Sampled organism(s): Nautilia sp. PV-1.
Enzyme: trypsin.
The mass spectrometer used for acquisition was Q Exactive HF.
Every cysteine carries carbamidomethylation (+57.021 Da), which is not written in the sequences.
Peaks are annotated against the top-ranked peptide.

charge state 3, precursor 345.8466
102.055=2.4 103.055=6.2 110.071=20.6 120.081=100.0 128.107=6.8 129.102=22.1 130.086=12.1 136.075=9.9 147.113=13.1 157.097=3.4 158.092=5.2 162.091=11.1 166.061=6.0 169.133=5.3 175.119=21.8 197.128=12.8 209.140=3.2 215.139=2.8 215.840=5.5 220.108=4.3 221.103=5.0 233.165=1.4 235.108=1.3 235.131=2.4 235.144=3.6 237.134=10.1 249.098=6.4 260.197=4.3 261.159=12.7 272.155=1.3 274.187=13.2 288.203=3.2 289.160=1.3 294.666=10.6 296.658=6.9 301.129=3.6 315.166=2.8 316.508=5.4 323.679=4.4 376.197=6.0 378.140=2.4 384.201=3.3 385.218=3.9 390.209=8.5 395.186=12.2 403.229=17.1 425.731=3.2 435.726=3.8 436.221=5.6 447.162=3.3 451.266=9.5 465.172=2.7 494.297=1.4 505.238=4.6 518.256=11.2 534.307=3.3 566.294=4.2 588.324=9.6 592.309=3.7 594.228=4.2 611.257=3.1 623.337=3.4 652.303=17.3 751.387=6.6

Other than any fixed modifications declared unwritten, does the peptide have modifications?
Modifications to report: none.

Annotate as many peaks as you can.
147.11	y1
260.20	y2
494.30	y4
623.34	y5
129.10	y1-H2O
130.09	y1-NH3
435.73	y7-H2O++
436.22	y7-NH3++
395.19	b3-H2O
611.26	b5-H2O
102.06	imm E
110.07	imm H
120.08	imm F

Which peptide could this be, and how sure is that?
{"FQHESFIK": "95%"}

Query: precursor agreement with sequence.
The calculated m/z equals 345.8468; accordingly, the error equals -0.5 ppm.

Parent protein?
Rubrerythrin subfamily (NAMH_1225, B9L5I0, Nautilia profundicola), residues 7 to 14.

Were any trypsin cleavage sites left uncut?
Count: 0.